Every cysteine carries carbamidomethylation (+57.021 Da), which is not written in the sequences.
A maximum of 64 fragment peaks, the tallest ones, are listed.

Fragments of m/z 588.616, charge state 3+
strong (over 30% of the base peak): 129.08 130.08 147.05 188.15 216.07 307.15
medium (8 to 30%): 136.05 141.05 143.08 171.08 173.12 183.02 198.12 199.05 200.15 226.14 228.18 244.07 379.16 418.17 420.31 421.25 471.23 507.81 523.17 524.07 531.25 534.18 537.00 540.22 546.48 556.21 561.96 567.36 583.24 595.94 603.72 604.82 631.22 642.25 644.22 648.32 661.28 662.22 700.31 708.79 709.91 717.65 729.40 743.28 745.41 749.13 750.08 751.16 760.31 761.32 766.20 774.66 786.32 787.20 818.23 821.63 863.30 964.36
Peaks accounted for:
m/z 147.05: y1
m/z 307.15: y2
m/z 420.31: y3
m/z 534.18: y4
m/z 648.32: y5
m/z 863.30: y7
m/z 964.36: y8
m/z 603.72: y10^2+
m/z 661.28: y11^2+
m/z 216.07: b2
m/z 729.40: b13^2+
m/z 129.08: y1-18
m/z 631.22: y5-17
m/z 188.15: a2
m/z 540.22: b5-18 or y9^2+
Likeliest peptide: NTNLDKNTNTNNICK
Confidence: very strong, 99%
Mods: only the fixed ones
Formula: C69H118N24O28S
Calculated monoisotopic mass: 1762.8268 Da
Backbone bonds with an ion: 10 of 14
Observed mass: 1762.826 Da

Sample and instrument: Material from Plasmodium berghei anka was analysed. The fragment scans are low resolution (about ±0.5 m/z).